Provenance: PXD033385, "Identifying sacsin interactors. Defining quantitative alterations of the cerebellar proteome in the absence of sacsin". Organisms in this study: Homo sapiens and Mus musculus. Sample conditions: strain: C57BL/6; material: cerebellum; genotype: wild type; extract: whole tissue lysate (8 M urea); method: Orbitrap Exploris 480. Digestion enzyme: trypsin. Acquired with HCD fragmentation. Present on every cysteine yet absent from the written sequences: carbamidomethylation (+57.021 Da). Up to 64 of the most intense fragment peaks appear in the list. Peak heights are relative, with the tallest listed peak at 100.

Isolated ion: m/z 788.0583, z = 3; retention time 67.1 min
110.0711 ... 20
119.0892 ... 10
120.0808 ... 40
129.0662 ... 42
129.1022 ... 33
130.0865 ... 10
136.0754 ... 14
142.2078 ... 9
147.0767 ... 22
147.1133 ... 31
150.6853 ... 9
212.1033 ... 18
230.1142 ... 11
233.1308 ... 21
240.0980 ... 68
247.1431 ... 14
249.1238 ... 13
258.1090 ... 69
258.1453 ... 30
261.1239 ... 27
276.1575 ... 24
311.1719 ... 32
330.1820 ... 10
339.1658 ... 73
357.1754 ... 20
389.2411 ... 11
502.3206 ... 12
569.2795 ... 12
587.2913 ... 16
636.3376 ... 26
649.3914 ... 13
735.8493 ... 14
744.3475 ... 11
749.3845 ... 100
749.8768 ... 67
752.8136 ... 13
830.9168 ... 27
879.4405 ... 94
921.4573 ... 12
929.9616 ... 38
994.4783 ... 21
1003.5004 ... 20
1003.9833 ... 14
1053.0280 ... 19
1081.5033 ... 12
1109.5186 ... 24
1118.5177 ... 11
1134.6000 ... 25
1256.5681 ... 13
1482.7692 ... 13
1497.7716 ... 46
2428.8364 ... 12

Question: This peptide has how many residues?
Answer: It contains 19 residues.

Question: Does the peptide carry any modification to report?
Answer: No modifications to list.

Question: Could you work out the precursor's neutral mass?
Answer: Neutral mass = 3 × (m/z − 1.00728) = 2361.153 Da.

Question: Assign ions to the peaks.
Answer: y(1) (147.1133), y(2) (276.1575), y(3) (389.2411), y(4) (502.3206), y(5) (649.3914), y(9) (1134.6000), y(10) 2+ (636.3376), y(12) (1497.7716), y(12) 2+ (749.3845), y(13) 2+ (830.9168), y(14) 2+ (879.4405), y(15) 2+ (929.9616), y(16) 2+ (1003.5004), y(17) 2+ (1053.0280), b(2) (258.1090), b(3) (357.1754), y(1)-H2O (129.1022), y(1)-NH3 (130.0865), y(2)-H2O (258.1453), y(15)-NH3 2+ (921.4573), b(2)-H2O (240.0980), b(3)-H2O (339.1658), b(5)-H2O (587.2913), a(2) (230.1142), internal-PY-CO (233.1308), internal-VF (247.1431), internal-FT (249.1238), internal-PY (261.1239), H immonium (110.0711), F immonium (120.0808), Y immonium (136.0754)

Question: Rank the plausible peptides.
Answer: EQVFTPYPEHQELDFLIEK
Confidence in the match: 0.99
Not ruled out: n/a

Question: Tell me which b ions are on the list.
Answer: b2 and b3.